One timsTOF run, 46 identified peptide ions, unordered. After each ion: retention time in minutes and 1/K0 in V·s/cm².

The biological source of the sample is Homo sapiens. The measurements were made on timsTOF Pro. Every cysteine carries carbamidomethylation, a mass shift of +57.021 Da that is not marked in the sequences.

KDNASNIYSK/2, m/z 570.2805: 8.0 min, 1/K0 0.875
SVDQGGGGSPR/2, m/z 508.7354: 1.8 min, 1/K0 0.810
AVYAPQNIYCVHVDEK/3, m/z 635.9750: 51.2 min, 1/K0 0.902
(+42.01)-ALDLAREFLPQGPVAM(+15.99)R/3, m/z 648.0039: 70.4 min, 1/K0 0.929
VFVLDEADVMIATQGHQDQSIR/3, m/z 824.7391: 77.1 min, 1/K0 1.077
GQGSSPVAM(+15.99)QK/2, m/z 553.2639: 7.4 min, 1/K0 0.847
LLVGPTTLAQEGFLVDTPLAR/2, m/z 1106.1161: 98.4 min, 1/K0 1.268
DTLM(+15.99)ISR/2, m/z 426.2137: 30.5 min, 1/K0 0.782
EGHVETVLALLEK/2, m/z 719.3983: 70.6 min, 1/K0 1.016
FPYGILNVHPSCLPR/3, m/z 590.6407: 68.6 min, 1/K0 0.939
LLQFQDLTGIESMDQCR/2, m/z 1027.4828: 82.6 min, 1/K0 1.177
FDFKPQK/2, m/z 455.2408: 27.6 min, 1/K0 0.791
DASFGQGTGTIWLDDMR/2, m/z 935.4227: 80.0 min, 1/K0 1.135
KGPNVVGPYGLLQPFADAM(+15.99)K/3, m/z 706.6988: 75.1 min, 1/K0 0.900
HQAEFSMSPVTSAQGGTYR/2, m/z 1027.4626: 43.9 min, 1/K0 1.175
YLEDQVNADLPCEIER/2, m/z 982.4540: 63.0 min, 1/K0 1.152
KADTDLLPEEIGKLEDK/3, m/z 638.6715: 58.7 min, 1/K0 0.930
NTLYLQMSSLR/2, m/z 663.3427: 60.4 min, 1/K0 0.975
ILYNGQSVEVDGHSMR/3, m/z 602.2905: 44.6 min, 1/K0 0.915
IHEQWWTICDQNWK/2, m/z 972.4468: 64.6 min, 1/K0 1.156
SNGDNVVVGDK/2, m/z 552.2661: 20.3 min, 1/K0 0.838
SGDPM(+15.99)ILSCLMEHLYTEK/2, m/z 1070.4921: 87.8 min, 1/K0 1.252
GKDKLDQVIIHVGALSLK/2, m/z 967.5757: 60.6 min, 1/K0 1.262
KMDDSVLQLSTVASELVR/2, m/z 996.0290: 87.4 min, 1/K0 1.178
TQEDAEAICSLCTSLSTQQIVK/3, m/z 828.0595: 72.6 min, 1/K0 1.063
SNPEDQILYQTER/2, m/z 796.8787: 48.4 min, 1/K0 1.030
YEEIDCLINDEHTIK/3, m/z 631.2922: 59.4 min, 1/K0 0.931
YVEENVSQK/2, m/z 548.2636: 19.5 min, 1/K0 0.876
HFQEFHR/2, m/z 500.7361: 14.2 min, 1/K0 0.851
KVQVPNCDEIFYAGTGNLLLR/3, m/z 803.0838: 78.3 min, 1/K0 1.047
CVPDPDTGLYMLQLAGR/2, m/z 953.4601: 83.9 min, 1/K0 1.152
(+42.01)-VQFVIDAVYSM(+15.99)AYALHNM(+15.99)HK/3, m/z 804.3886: 65.7 min, 1/K0 0.957
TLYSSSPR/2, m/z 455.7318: 20.8 min, 1/K0 0.809
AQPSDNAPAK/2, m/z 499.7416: 4.4 min, 1/K0 0.832
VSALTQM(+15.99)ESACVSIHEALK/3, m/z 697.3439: 50.3 min, 1/K0 0.976
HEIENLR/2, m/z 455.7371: 18.8 min, 1/K0 0.835
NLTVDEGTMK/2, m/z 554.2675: 33.4 min, 1/K0 0.885
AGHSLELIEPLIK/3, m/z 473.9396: 63.9 min, 1/K0 0.805
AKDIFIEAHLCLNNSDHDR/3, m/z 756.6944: 48.7 min, 1/K0 0.991
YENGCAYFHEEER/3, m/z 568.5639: 32.5 min, 1/K0 0.847
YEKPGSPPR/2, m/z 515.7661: 14.2 min, 1/K0 0.846
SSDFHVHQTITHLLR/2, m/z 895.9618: 43.8 min, 1/K0 1.136
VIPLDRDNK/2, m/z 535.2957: 23.0 min, 1/K0 0.887
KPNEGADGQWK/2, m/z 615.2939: 13.4 min, 1/K0 0.893
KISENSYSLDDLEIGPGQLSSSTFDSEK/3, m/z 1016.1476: 75.6 min, 1/K0 1.046
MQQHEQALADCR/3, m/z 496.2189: 19.0 min, 1/K0 0.826